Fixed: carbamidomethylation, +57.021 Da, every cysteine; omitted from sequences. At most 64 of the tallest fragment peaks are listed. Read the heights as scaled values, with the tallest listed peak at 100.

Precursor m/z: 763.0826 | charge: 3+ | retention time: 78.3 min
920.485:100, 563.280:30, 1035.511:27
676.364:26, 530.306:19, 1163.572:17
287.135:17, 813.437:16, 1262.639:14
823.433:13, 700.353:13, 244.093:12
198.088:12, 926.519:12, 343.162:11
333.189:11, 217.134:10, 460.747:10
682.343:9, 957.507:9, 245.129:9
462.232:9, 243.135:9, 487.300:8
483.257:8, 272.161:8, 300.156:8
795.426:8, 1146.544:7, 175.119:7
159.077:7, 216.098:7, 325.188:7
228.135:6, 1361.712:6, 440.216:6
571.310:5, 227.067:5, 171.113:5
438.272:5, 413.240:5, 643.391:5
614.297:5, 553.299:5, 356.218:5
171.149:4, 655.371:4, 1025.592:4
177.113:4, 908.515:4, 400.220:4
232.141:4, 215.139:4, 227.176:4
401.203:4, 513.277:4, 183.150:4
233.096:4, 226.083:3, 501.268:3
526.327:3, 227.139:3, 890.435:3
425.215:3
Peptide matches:
* SALEGLELLVVQDPFLTETGR | near certain, 99%
Backbone bonds with an ion: 18 of 20
Species: Candidatus Nitrospira
Residues the ladder does not order: S1-A2, G5-L6
Peak labels:
- 159.077: b2
- 171.113: int(GL)
- 175.119: y1
- 215.139: int(LT)
- 216.098: int(QD-CO)
- 217.134: int(PF-CO)
- 227.176: int(LL)
- 228.135: int(VQ)
- 232.141: y2
- 243.135: int(LE)
- 244.093: int(QD)
- 245.129: int(PF)
- 272.161: b3
- 300.156: int(LEG)
- 333.189: y3
- 343.162: int(VQD)
- 356.218: int(LEL)
- 401.203: b4
- 413.240: int(LEGL)
- 440.216: b5-H2O
- 460.747: y8++
- 462.232: y4
- 553.299: b6-H2O
- 563.280: y5
- 571.310: b6
- 676.364: y6
- 682.343: b7-H2O
- 700.353: b7
- 795.426: b8-H2O
- 813.437: b8
- 823.433: y7
- 908.515: b9-H2O
- 920.485: y8
- 926.519: b9
- 1025.592: b10
- 1035.511: y9
- 1146.544: y10-NH3
- 1163.572: y10
- 1262.639: y11
- 1361.712: y12

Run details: Taxonomy: Candidatus Nitrospira inopinata. Protease: trypsin. Fragment spectra were generated by HCD and measured on Q Exactive HF.